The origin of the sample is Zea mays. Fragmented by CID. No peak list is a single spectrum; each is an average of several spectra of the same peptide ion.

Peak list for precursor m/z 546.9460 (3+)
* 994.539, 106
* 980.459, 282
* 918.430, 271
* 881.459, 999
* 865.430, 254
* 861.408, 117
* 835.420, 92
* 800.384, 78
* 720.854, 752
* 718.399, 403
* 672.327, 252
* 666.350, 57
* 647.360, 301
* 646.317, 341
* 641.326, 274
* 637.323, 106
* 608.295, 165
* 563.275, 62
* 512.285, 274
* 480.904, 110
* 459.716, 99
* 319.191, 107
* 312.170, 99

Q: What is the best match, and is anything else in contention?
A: TPPPAGSIGGYESLHR
ID confidence: confident, 99%
Runners-up: none in contention

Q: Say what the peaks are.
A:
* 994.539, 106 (unknown)
* 980.459, 282 (b11-H2O)
* 918.430, 271 (y8)
* 881.459, 999 (unknown)
* 865.430, 254 (unknown)
* 861.408, 117 (y7)
* 835.420, 92 (b10)
* 800.384, 78 (unknown)
* 720.854, 752 (y14++)
* 718.399, 403 (unknown)
* 672.327, 252 (y13++)
* 666.350, 57 (unknown)
* 647.360, 301 (unknown)
* 646.317, 341 (unknown)
* 641.326, 274 (y5)
* 637.323, 106 (unknown)
* 608.295, 165 (b7)
* 563.275, 62 (unknown)
* 512.285, 274 (y4)
* 480.904, 110 (y14+++)
* 459.716, 99 (y8++)
* 319.191, 107 (unknown)
* 312.170, 99 (y2)